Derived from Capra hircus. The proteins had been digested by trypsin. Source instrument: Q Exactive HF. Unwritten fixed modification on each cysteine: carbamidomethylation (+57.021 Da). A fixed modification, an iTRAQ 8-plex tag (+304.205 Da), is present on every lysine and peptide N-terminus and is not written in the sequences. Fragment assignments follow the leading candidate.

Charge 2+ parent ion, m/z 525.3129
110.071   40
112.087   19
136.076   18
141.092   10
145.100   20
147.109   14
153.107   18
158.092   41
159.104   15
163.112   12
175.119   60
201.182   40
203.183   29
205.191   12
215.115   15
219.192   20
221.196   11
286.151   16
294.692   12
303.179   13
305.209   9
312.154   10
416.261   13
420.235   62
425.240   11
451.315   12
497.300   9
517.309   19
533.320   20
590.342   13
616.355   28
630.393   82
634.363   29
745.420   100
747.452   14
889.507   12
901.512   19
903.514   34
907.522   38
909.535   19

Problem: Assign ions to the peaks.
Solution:
- y1 +R, 175.119
- y3 +AG, 303.179
- y4 +L, 416.261
- y5 +T, 517.309
- y6 +L, 630.393
- b1 +D, 420.235
- b2 +L, 533.320
- b3 +T, 634.363
- b4 +L, 747.452
- y1-NH3, 158.092
- y2-NH3, 215.115
- y3-NH3, 286.151
- b3-H2O, 616.355
- imm R-NH3, 112.087

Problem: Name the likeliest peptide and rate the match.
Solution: DLTLAGR
Reliability: highly likely, 95%
Alternative assignments: none found

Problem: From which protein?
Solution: Aspartyl aminopeptidase (A0A8C2QV62), residues 129 to 135; the same sequence is also encoded elsewhere (other genes: 4).